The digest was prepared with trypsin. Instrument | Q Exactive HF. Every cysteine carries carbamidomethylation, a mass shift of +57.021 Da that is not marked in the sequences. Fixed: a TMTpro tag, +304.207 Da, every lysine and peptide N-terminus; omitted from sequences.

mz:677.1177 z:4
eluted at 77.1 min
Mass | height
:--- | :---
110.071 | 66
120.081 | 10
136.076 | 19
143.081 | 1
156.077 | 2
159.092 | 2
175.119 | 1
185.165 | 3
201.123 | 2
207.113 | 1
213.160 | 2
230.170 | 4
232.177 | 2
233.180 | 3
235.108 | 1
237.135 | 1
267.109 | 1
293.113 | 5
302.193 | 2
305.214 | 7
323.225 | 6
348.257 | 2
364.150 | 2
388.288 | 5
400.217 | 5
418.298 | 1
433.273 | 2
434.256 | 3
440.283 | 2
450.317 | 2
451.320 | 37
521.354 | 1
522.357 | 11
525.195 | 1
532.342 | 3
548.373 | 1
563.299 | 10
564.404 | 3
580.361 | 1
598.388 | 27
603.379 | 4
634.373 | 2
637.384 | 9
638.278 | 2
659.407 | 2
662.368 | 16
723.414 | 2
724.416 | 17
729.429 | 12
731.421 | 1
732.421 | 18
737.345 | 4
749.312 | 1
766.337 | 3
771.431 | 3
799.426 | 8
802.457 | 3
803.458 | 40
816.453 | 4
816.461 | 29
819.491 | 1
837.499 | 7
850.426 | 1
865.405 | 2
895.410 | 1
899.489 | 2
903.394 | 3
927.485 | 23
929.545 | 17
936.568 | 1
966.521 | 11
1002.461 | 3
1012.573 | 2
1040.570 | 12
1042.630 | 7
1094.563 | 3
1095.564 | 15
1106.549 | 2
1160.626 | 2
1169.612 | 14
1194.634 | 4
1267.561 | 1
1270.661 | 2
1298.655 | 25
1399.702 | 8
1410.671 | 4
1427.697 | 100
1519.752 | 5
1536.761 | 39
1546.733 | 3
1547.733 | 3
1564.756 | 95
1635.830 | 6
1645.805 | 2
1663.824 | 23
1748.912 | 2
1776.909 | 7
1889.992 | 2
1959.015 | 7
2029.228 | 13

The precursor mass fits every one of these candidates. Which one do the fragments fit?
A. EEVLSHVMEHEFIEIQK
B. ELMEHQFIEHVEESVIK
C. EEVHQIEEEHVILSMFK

Best fit: C

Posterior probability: 99%
Fragment matches:
* 110.071 = immonium H
* 120.081 = immonium F
* 185.165 = int. VI-CO
* 201.123 = int. LS
* 213.160 = int. VI
* 237.135 = int. VH
* 267.109 = int. EH
* 305.214 = intact tag
* 400.217 = b4++
* 434.256 = b1
* 451.320 = y1
* 525.195 = int. EEEH
* 563.299 = b2
* 598.388 = y2
* 634.373 = a3
* 662.368 = b3
* 729.429 = y3
* 771.431 = a4
* 799.426 = b4
* 816.461 = y4
* 899.489 = a5
* 927.485 = b5
* 929.545 = y5
* 1012.573 = a6
* 1040.570 = b6
* 1042.630 = y6
* 1169.612 = b7
* 1270.661 = a8
* 1298.655 = b8
* 1399.702 = a9
* 1410.671 = b9-NH3
* 1427.697 = b9
* 1536.761 = a10
* 1546.733 = b10-H2O
* 1547.733 = b10-NH3
* 1564.756 = b10
* 1635.830 = a11
* 1645.805 = b11-H2O
* 1663.824 = b11
* 1748.912 = a12
* 1776.909 = b12
* 1889.992 = b13
* 1959.015 = b14-H2O